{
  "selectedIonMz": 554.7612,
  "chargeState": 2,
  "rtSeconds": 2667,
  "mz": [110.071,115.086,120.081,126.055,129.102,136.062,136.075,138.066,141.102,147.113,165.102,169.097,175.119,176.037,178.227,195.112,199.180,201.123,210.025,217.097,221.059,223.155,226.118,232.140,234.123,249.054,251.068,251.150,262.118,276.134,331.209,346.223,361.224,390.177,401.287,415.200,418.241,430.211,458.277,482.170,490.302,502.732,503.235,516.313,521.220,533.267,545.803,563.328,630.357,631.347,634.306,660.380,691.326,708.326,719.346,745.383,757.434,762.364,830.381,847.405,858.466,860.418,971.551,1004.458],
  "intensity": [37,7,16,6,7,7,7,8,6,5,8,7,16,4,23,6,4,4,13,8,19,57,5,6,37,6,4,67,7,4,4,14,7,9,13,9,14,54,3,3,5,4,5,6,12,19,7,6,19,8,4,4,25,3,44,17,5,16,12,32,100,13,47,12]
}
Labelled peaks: y1 = 175.119; y2 = 232.140; y3 = 331.209; y4 = 418.241; y5 = 533.267; y6 = 719.346; y7 = 847.405; b2 = 262.118; b3 = 390.177; y7-NH3 = 830.381; y7-H2O++ = 415.200; a2 = 234.123; immonium F = 120.081
Candidates, best first:
  NFQWDSVGR (0.99)
Chemical formula: C49H69N15O15 | Calculated mass: 1107.5098 Da | Precursor error: -1.7 ppm | Bonds covered: 7 of 8 | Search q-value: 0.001 | Measured neutral mass: 1107.508 Da | Order not fixed by the main ion series: N1-F2
Probable co-eluting peptide: HLLDNDLIR (2+, m/z 554.81): b2 = 251.150; y3 = 401.287; y4 = 516.313; y5 = 630.357; b6 = 708.326; y6 = 745.383; y7 = 858.466; y8 = 971.551

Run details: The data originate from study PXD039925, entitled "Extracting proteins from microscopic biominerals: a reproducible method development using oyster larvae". The origin of the sample is Magallana hongkongensis. Conditions of this sample: material: larval shell; time: larva. The proteins underwent trypsin digestion. Acquired on Orbitrap Fusion Lumos with HCD.